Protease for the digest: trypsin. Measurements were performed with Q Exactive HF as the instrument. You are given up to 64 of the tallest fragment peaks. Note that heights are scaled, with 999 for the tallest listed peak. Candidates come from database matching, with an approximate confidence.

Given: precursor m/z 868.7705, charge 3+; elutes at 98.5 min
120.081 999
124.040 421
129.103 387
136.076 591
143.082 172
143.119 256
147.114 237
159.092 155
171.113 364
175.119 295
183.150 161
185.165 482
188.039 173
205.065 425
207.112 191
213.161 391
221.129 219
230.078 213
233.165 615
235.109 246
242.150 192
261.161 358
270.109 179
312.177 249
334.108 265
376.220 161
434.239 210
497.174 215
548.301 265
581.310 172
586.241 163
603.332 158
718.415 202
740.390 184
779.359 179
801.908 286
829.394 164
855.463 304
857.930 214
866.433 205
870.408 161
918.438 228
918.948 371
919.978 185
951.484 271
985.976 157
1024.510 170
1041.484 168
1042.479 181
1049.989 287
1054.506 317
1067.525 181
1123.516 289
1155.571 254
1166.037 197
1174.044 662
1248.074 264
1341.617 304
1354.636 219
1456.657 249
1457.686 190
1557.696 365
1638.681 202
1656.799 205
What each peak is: 120.081 is imm F, 129.103 is y(1)-H2O, 147.114 is y(1), 185.165 is a(2), 213.161 is b(2), 376.220 is y(3), 548.301 is y(5), 718.415 is y(7), 801.908 is y(15) 2+, 855.463 is y(8), 857.930 is y(16)-NH3 2+, 866.433 is y(16) 2+, 951.484 is y(18) 2+
Proposed peptide: VLNDNFGIEEGLM[Oxidation]TTVHAVTATQK (0.90)
Modifications: oxidation on M13
Mass error: -0.2 ppm
Intensity explained: 25%
Bond coverage: 9 of 23
Measured neutral mass: 2603.290 Da
Order taken from the database: V1-L2, N3-F6, G7-I8, E10-V16, A18-V19, T20-A21, T22-Q23